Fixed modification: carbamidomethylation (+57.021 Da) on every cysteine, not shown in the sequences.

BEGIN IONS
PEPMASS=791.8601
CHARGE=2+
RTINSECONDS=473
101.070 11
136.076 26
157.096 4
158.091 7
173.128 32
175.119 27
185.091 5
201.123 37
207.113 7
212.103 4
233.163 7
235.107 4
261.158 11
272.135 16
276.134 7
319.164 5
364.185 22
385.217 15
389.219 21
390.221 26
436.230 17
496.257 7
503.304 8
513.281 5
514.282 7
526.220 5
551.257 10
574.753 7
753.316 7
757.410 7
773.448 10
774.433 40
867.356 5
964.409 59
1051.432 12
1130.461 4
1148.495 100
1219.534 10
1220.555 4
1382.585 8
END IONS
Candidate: TVYAPSPNSDDFNR
ID confidence: 0.99
Close rivals: n/a
Elemental formula: C68H99N19O25
Precursor error: -0.2 ppm
Observed mass: 1581.706 Da
Order taken from the database: T1-V2, S9-D10, F12-N13
Matched peaks: immonium Y = 136.076; int PS-CO = 157.096; y1-NH3 = 158.091; a2 = 173.128; y1 = 175.119; int PS = 185.091; b2 = 201.123; int YA-CO = 207.113; int PN = 212.103; int YA = 235.107; y2-NH3 = 272.135; b3 = 364.185; y3 = 436.230; y9++ = 526.220; y4 = 551.257; y10++ = 574.753; y6 = 753.316; y7 = 867.356; y8 = 964.409; y9 = 1051.432; b11-NH3 = 1130.461; y10 = 1148.495; y11 = 1219.534; y12 = 1382.585

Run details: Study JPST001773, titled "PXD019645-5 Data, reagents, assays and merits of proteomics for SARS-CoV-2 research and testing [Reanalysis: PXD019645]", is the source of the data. The protein sample was treated with trypsin for digestion. Instrument: Orbitrap Fusion Lumos.